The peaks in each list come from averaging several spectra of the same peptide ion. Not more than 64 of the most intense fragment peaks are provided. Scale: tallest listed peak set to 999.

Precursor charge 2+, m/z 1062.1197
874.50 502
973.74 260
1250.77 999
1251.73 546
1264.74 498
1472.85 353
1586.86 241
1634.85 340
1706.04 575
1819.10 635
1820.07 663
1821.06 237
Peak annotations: [(1250.77, "y8"), (1251.73, "y8 13C"), (1264.74, "b9"), (1472.85, "b11"), (1634.85, "y12"), (1706.04, "y13")]
Top hit: (itraq8)-LAGVLDVYEAHLSK(itraq8), 90%
PTMs: an iTRAQ 8-plex tag on the N-terminus and an iTRAQ 8-plex tag on K14
Theoretical neutral mass: 2122.2248 Da
From protein: Glutathione S-transferase F9 (GSTF9, O80852)
Protein positions: 139-152

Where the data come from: Source organism: Arabidopsis thaliana. Fragmentation was carried out by CID. MS2 resolution: low (0.5 m/z tolerance).